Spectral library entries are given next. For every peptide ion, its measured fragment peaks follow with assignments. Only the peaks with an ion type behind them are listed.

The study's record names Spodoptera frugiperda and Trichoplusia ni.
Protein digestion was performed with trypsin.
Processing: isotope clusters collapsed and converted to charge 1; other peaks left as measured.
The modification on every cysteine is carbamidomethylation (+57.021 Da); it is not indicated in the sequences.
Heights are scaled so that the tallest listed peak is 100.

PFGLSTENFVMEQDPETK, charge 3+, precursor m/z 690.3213
120.081 51 imm F
147.112 9 y1
248.160 6 y2
261.091 5 internal ME
387.237 5 a4
415.236 6 b4
474.257 67 y4
585.301 5 b6-H2O
589.278 8 y5
717.330 7 y6
732.349 6 b7
828.379 8 b8-H2O
829.380 8 b8-NH3
846.392 65 b8
977.427 100 y8
993.464 29 b9
1076.482 10 y9
1092.525 5 b10
Confidence: near certain

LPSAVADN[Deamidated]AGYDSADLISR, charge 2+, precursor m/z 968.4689
175.119 3 y1
183.149 8 a2
185.092 7 internal PS
211.145 10 b2
238.120 13 internal PSA-H2O
256.129 22 internal PSA
258.145 2 internal SAV
262.151 7 y2
280.166 3 b3-H2O
286.138 2 internal VAD
298.177 11 b3
341.221 8 a4
351.203 10 b4-H2O
355.197 20 internal PSAV
369.214 21 b4
375.233 2 y3
426.236 8 internal PSAVA
440.287 17 a5
450.272 2 b5-H2O
468.282 8 b5
488.319 31 y4
511.327 2 a6
539.323 2 b6
541.261 8 internal PSAVAD
654.346 8 b7
761.415 39 y7
876.449 11 y8
1096.528 55 y10
1167.567 81 y11
1282.594 82 y12
1397.615 56 y13
1468.663 100 y14
1567.728 28 y15
1638.778 3 y16
1725.779 10 y17
1822.849 14 y18
Confidence: near certain

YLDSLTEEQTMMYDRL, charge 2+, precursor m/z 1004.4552
136.076 17 imm Y
249.159 15 a2
288.203 17 y2
566.292 11 y4
929.420 15 y7
1057.492 17 y8
1186.525 32 y9
1315.566 35 y10
1416.620 100 y11
1731.758 16 y14
Confidence: near certain

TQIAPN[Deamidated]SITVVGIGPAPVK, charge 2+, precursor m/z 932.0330
147.113 1 y1
202.118 2 a2
213.087 2 b2-NH3
230.114 51 b2
300.121 2 internal PN[Deamidated]S
326.171 1 b3-NH3
343.198 23 b3
343.237 6 y3
396.225 1 b4-H2O
413.201 2 internal PN[Deamidated]SI
414.237 2 b4
511.320 3 y5
568.346 20 y6
681.431 2 y7
738.452 21 y8
760.937 2 y16²⁺
837.518 10 y9
936.594 4 y10
1037.643 16 y11
1107.602 5 b11-H2O
1150.728 4 y12
1237.750 7 y13
1352.804 8 y14
1431.812 2 b15-H2O
1449.836 100 y15
1520.858 7 b16
Confidence: near certain